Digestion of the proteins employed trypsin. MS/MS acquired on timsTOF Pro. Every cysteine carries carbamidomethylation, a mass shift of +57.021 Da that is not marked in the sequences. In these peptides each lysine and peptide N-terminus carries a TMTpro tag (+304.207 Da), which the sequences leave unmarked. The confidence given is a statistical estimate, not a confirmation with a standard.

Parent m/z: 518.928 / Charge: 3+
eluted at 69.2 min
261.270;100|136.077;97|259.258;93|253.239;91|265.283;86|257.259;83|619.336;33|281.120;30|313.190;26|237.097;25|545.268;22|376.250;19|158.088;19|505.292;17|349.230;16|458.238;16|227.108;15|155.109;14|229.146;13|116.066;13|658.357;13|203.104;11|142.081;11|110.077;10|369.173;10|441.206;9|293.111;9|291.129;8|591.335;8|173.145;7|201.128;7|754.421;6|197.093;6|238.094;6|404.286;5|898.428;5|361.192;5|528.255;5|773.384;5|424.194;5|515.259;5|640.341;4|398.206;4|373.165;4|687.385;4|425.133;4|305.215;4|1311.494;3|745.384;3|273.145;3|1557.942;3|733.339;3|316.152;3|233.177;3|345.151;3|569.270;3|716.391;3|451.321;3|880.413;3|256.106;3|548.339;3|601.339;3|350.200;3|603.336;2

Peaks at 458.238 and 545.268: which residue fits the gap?
Spacing 87.030 -> serine (S), residue mass 87.032.

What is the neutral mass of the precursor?
Take the m/z, subtract 1.00728, multiply what remains by 3, and you get 1553.762 Da.

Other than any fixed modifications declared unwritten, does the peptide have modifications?
The answer is no.

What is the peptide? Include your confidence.
AENYDISPADR
ID confidence: high, 99%
Other candidates: none close

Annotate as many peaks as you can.
136.08 [imm(Y)] | 305.22 [whole tag] | 316.15 [internal DIS] | 376.25 [b1] | 441.21 [y4-17] | 458.24 [y4] | 505.29 [b2] | 545.27 [y5] | 591.34 [a3] | 619.34 [b3] | 640.34 [y6-18] | 658.36 [y6] | 773.38 [y7] | 880.41 [b5-17]

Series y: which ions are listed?
y4, y5, y6 and y7.